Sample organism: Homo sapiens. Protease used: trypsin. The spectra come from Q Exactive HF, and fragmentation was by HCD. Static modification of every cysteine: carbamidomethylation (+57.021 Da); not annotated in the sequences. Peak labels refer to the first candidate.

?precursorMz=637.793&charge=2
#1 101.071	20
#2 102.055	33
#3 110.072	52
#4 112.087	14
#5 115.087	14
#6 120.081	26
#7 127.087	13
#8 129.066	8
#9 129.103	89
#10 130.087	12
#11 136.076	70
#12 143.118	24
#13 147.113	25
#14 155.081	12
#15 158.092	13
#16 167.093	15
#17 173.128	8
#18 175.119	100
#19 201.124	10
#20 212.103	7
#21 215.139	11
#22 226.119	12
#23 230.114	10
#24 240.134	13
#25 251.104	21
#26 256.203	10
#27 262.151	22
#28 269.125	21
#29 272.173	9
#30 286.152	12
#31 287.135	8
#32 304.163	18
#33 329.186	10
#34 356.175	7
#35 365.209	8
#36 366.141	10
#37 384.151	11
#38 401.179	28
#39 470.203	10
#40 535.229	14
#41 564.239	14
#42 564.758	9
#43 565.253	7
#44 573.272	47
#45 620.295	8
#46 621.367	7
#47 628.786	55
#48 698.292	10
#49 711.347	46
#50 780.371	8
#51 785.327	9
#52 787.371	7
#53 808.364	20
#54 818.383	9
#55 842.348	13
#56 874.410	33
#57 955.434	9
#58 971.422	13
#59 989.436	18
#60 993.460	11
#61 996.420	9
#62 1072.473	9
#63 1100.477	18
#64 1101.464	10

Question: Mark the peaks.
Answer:
y1: 175.119
imm. Y: 136.076
parent-H2O²⁺: 628.786
y8²⁺: 573.272
y5: 711.347
y6: 874.410
a1: 102.055
b3: 401.179
imm. F: 120.081
b2-NH3: 269.125
b6: 808.364
y2: 304.163
b8: 1100.477
y7: 989.436
imm. R-NH3: 112.087
b4: 564.239
y1-NH3: 158.092
b7: 971.422
b2: 286.152
b3-NH3: 384.151
y8-NH3²⁺: 564.758
a8: 1072.473
y2-NH3: 287.135
a6: 780.371
y5²⁺: 356.175

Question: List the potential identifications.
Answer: ERDYPFYER - 0.99

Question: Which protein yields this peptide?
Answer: RNA-binding protein 15 (RBM15, Q96T37), residues 330 to 338.

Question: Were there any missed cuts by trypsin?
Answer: 1 skipped, after R2.

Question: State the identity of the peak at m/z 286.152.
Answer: Peak at m/z 286.152, assigned b2: the first 2 residues (ER), charge 1+.